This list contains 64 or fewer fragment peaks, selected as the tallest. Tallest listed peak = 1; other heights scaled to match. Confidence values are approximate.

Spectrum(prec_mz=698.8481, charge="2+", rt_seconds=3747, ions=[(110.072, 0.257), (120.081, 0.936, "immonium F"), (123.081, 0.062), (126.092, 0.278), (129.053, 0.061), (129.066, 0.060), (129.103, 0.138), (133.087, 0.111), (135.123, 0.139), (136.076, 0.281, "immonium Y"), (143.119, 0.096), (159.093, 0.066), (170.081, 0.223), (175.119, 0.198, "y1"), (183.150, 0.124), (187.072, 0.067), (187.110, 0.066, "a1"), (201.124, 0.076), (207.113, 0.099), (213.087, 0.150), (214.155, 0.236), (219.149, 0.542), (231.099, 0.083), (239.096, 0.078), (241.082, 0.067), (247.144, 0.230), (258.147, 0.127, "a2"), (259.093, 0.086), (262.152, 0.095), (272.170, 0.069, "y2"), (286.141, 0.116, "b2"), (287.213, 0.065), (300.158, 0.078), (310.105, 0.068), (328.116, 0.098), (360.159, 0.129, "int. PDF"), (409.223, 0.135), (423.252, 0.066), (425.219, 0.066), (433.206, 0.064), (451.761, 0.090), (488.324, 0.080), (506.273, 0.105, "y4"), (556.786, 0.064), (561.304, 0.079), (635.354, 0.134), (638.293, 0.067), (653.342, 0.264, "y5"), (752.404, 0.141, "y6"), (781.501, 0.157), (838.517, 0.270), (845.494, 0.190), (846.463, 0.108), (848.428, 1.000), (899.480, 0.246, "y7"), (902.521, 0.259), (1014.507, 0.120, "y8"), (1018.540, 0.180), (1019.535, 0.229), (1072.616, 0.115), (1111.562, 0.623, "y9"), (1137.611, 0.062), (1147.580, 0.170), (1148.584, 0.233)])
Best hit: K[Malonyl]APDFVFYAPR [0.99]
Modified residues: malonylation on K1 | Elemental formula: C67H93N15O18 | Mass error: -0.5 ppm | Bonds covered: 8 of 10 | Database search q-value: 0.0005 | Residues whose order the peaks leave open: K1-A2, Y8-A9

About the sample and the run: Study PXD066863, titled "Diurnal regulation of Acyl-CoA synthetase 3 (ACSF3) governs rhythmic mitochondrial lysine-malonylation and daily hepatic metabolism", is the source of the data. Material from Mus musculus was analysed. The sample: material: liver; genotype: Acsf3 knockdown (sh-Acsf3); time: 21 hour; extract: anti-malonyl-lysine antibody enrichment; spike-in: heavy SILAC liver reference mix. The protease used was trypsin. Fragmentation by HCD; spectra measured on Orbitrap Exploris 480.